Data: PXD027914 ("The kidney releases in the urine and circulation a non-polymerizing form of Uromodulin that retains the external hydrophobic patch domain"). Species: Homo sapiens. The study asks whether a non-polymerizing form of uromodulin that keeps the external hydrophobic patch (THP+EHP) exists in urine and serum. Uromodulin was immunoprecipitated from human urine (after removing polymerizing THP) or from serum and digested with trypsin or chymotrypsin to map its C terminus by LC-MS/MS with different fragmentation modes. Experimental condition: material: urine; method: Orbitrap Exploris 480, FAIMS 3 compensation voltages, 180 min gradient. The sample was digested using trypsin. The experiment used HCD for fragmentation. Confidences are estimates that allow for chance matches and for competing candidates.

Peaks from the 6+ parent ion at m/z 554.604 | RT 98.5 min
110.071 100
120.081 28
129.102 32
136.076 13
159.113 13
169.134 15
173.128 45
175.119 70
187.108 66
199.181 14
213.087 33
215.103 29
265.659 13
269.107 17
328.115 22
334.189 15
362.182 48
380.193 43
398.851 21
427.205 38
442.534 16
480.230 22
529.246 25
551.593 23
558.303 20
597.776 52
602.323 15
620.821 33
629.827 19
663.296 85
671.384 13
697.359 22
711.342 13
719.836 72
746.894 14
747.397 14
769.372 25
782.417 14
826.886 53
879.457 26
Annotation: 175.119 is y1 +R, 427.205 is y3 +HD, 529.246 is y8++, 597.776 is y9++ +H, 398.851 is y9+++, 663.296 is y10++ +M, 442.534 is y10+++, 719.836 is y11++ +I, 480.230 is y11+++, 769.372 is y12++ +V, 826.886 is y13++ +D, 551.593 is y13+++, 380.193 is b3 +ELH, 629.827 is b11++, 362.182 is b3-H2O, 558.303 is b5-H2O, 671.384 is b6-H2O, 620.821 is b11-H2O++, 187.108 is internal-VD-CO, 213.087 is internal-PD, 215.103 is internal-VD, 269.107 is internal-MH, 328.115 is internal-PDD, 334.189 is internal-HPV, 110.071 is immonium H
Suggested sequence: ELHPVLKNPDDPDTVDVIMHMLDRDHDR, 90%
Molecular formula: C141H224N42O47S2
Monoisotopic mass: 3321.5870 Da
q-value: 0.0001
Order not shown by the fragments: E1-H3, P4-D11, P12-V15, M21-D25, H26-D27